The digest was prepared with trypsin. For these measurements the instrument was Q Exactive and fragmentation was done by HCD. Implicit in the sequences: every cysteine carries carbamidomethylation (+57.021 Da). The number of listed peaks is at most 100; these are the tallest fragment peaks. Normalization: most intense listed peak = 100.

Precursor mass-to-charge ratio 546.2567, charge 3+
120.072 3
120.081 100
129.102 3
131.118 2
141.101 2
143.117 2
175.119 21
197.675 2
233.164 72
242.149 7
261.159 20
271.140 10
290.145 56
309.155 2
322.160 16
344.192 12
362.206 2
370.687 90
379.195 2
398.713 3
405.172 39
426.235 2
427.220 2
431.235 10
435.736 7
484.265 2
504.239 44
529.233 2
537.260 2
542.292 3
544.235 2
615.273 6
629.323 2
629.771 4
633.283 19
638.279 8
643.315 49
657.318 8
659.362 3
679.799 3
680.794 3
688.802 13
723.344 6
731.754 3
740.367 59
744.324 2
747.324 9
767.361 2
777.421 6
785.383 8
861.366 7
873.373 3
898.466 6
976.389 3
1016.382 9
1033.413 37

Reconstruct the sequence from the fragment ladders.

Neutral precursor mass: 1635.748 Da, from m/z 546.2567 at charge 3+.

y ions, from the C-terminus, starting at water plus a proton (19.018):
y1 175.119: +156.101 = R
y2 290.145: +115.026 = D
y3 405.172: +115.027 = D
y4 504.239: +99.067 = V
y5 633.283: +129.044 = E
y6 747.324: +114.041 = N
y7 861.366: +114.042 = N
y8 976.389: +115.023 = D
y9 1033.413: +57.024 = G
Remaining mass between the last y ion and MH+: 603.34 = a gap of unknown composition

b series, read from the N-terminus, beginning at a proton (1.007):
b2 261.159: +260.152 = maybe F + L/I; order not shown
b3 362.206: +101.047 = T

b 362.206 plus y 1033.413 differs from the neutral mass plus two protons by 242.14 = maybe E + L/I, or K + N; order not shown

The steps fix [260.152 Da]T[242.14 Da]GDNNEVDDR, where a mass stands for residues that they leave open.

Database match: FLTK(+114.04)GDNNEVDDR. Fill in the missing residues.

260.152 = FL (calculated 260.152)
242.14 = K(+114.04) (calculated 242.138)
The peptide's calculated mass is 1635.749 Da.

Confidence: very high, 99%
Peak identities: y1 (175.119), y2 (290.145), y3 (405.172), y4 (504.239), y5 (633.283), y6 (747.324), y7 (861.366), y8 (976.389), y9 (1033.413), y10++ (638.279), y11++ (688.802), b2 (261.159), b3 (362.206), y5-H2O (615.273), y9-NH3 (1016.382), y10-NH3++ (629.771), y11-H2O++ (679.799), b3-H2O (344.192), a2 (233.164), int(K(+114.04)GDN) (529.233), F immonium (120.081)